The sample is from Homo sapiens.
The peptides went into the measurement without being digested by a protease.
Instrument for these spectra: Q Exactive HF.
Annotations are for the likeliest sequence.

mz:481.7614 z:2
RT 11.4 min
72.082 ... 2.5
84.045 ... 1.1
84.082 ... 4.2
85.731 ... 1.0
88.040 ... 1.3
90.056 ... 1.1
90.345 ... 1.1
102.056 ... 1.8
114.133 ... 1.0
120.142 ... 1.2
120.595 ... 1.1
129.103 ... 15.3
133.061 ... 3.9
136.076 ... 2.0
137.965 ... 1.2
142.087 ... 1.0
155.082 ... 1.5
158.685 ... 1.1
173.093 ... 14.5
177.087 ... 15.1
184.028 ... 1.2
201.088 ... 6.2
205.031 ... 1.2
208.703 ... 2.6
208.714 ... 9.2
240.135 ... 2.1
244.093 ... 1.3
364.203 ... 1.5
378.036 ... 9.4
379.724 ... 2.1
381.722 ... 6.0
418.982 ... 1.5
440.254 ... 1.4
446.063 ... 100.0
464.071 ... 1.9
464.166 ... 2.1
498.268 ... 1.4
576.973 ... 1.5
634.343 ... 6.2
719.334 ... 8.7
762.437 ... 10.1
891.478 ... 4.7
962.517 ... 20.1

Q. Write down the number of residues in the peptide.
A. A total of 9 residues.

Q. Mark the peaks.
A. 90.056 [y1], 177.087 [y2], 634.343 [y6], 762.437 [y7], 381.722 [y7²⁺], 891.478 [y8], 201.088 [b2], 173.093 [a2], 962.517 [prec], 72.082 [V immonium], 84.045 [E-H2O immonium], 84.082 [K-NH3 immonium], 102.056 [E immonium]

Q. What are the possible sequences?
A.
#1 AEKEKTVSA | 99%

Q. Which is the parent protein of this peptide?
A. Tetratricopeptide repeat protein 33 (TTC33, Q6PID6), residues 219 to 227.